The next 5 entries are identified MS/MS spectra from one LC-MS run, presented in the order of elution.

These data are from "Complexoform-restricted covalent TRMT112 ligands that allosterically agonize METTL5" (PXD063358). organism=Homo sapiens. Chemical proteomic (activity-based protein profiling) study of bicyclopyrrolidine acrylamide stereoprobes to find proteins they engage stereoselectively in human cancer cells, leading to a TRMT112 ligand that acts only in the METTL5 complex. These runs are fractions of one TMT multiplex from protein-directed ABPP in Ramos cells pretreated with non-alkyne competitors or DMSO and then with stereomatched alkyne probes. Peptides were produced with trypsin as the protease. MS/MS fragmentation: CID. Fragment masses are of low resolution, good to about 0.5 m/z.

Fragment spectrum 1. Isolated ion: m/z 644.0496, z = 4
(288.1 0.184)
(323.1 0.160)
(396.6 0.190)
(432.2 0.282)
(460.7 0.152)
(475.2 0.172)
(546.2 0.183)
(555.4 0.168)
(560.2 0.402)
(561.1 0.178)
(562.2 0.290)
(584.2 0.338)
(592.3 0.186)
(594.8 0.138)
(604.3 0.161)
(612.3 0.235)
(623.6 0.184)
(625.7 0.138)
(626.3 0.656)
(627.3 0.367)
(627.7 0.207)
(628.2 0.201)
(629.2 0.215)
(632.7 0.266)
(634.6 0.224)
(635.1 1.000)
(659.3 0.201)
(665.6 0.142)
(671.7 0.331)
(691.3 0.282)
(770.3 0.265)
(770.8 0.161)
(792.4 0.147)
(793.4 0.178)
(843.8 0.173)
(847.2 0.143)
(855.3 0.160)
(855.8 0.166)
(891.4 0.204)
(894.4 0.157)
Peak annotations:
475.2,y4
562.2,y5 +S
691.3,y6 +E
891.4,y8 +EA
855.8,y17++
592.3,b3 +(tmtpro)-SEA
792.4,b5 +AE
770.3,b13++ or y15++
First choice: (tmtpro)-SEAAEAGNGAETM(ox)AAEAESAQTR via the M+1 peak
Certainty: good, 90%
Modified residues: a TMTpro tag on the N-terminus and oxidation on M13; Molecular formula: C95[13C]7H167N29[15N]2O44S; Calculated monoisotopic mass: 2571.1679 Da; Explained intensity: 18%; Order not fixed by the main ion series: S1-A3, A4-E5, G7-A15, E16-A17, A20-R23

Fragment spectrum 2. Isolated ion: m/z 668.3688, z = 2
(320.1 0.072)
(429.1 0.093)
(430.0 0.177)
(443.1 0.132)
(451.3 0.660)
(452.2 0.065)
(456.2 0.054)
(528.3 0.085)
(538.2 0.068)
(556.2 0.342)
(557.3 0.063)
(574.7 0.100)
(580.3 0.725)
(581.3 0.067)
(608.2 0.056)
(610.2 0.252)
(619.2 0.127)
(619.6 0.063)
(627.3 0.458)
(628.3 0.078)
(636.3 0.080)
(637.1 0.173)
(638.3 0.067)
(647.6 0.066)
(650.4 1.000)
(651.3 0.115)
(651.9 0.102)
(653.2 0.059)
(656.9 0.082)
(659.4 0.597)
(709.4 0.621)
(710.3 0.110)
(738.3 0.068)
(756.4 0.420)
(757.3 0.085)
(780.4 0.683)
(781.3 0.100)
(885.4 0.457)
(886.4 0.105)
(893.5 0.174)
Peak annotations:
451.3,y1 +K(tmtpro)
580.3,y2 +E
709.4,y3 +E
780.4,y4 +A
893.5,y5 +L
443.1,b4
556.2,b5 +L
627.3,b6 +A
756.4,b7 +E
885.4,b8 +E
538.2,b5-H2O
738.3,b7-H2O
659.4,precursor-H2O++
452.2,y1 isotope
557.3,b5 isotope
581.3,y2 isotope
628.3,b6 isotope
710.3,y3 isotope
757.3,b7 isotope
781.3,y4 isotope
886.4,b8 isotope
First choice: AEELLAEEK(tmtpro)
Certainty: firm, 99%
Modified residues: a TMTpro tag on K9; Molecular formula: C52[13C]7H99N11[15N]2O21; Calculated monoisotopic mass: 1334.7254 Da; Explained intensity: 68%; Order not fixed by the main ion series: A1-L4

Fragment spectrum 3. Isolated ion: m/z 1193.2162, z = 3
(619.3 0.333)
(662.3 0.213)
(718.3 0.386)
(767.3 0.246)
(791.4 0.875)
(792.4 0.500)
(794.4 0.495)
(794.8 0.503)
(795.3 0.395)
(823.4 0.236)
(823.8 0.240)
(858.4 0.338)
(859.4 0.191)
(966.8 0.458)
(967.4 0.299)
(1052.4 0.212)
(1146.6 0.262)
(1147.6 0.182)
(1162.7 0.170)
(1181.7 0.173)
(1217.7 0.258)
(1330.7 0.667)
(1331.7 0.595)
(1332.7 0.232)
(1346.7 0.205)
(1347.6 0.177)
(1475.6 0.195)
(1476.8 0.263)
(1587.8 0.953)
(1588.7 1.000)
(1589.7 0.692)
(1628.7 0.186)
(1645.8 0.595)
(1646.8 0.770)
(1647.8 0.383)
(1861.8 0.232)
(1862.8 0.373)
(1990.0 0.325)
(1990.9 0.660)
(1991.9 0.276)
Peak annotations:
619.3,y5
718.3,y6 +V
1162.7,y10
1330.7,y12 +PA
1587.8,y14 +PC(cam)
794.8,y14++
858.4,y15++ +Q
966.8,y17++ +SE
662.3,b3 +(tmtpro)-EEV
791.4,b4 +E
1146.6,b7 +PEE
1217.7,b8 +A
1346.7,b9 +E
1475.6,b10 +E
1645.8,b12 +GI
823.4,b12++
1861.8,b14 +SE
1990.0,b15 +Q
792.4,b4 isotope
1147.6,b7 isotope
1331.7,y12 isotope
1347.6,b9 isotope
1588.7,y14 isotope
First choice: (tmtpro)-EEVEPEEAEEGISEQPC(cam)PADTEVVEDSLR via the M+1 peak
Certainty: good, 90%
Modified residues: a TMTpro tag on the N-terminus and carbamidomethylation on C17; Molecular formula: C142[13C]7H235N35[15N]2O62S; Calculated monoisotopic mass: 3575.6270 Da; Explained intensity: 61%; Order not fixed by the main ion series: E1-V3, P5-E7, G11-I12, S13-E14, P16-C17, P18-A19, D20-V23, E25-R29

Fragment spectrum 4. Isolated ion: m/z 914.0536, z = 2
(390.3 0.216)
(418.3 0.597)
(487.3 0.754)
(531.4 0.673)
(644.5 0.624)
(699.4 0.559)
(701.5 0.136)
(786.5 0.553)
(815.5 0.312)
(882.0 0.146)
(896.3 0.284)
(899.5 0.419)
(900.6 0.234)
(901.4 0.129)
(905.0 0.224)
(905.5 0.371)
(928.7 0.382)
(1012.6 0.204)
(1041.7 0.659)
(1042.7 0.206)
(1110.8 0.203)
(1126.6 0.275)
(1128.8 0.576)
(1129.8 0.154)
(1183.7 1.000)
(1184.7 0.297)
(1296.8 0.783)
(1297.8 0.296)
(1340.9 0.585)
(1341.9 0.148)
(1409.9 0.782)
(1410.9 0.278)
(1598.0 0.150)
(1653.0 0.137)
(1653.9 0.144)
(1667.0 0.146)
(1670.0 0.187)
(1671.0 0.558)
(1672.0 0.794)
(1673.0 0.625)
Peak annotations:
487.3,y4
699.4,y6 +PD
786.5,y7 +S
899.5,y8 +L
1012.6,y9 +L
1126.6,y10 +N
1183.7,y11 +G
1296.8,y12 +L
1409.9,y13 +L
418.3,b1 +(tmtpro)-L
531.4,b2 +L
644.5,b3 +L
701.5,b4 +G
815.5,b5 +N
928.7,b6 +L
1041.7,b7 +L
1128.8,b8 +S
1340.9,b10 +PD
1653.0,b13 +NVV
1110.8,b8-H2O
390.3,a1
905.5,precursor-H2O++
900.6,y8 isotope
1042.7,b7 isotope
1129.8,b8 isotope
1184.7,y11 isotope
1297.8,y12 isotope
1341.9,b10 isotope
1410.9,y13 isotope
1653.9,b13 isotope
First choice: (tmtpro)-LLLGNLLSPDNVVR
Certainty: firm, 99%
Modified residues: a TMTpro tag on the N-terminus; Molecular formula: C76[13C]7H144N20[15N]2O23; Calculated monoisotopic mass: 1826.0950 Da; Explained intensity: 79%; Order not fixed by the main ion series: P9-D10, N11-V13

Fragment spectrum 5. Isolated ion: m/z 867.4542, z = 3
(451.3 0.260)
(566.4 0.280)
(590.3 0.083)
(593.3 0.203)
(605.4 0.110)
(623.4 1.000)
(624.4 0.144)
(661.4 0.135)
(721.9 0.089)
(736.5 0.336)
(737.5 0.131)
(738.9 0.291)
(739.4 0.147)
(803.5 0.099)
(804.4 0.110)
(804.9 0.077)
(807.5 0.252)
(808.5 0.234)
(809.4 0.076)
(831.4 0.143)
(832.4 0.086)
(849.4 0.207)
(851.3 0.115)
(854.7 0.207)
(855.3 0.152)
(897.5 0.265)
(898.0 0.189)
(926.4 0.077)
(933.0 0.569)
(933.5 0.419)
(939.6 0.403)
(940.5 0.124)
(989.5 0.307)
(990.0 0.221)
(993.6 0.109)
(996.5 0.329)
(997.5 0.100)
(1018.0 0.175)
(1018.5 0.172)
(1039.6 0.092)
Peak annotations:
451.3,y1 +K(tmtpro)
566.4,y2 +D
623.4,y3 +G
736.5,y4 +L
807.5,y5 +A
993.6,y6 +W
831.4,y13++
590.3,b3 +(tmtpro)-N(deam)GI
661.4,b4 +A
939.6,b6 +FM
996.5,b7 +G
738.9,b12++
804.4,b13++ +M
933.0,b15++ +WA
989.5,b16++ +L
1018.0,b17++ +G
605.4,y3-H2O
624.4,y3 isotope
737.5,y4 isotope
940.5,b6 isotope
997.5,b7 isotope
First choice: (tmtpro)-N(deam)GIAFMGPPSQAMWALGDK(tmtpro)
Certainty: good, 95%
Modified residues: a TMTpro tag on the N-terminus, deamidation on N1 and a TMTpro tag on K19; Molecular formula: C105[13C]14H184N24[15N]4O32S2; Calculated monoisotopic mass: 2599.3424 Da; Explained intensity: 63%; Order not fixed by the main ion series: N1-I3, F5-M6, P8-A12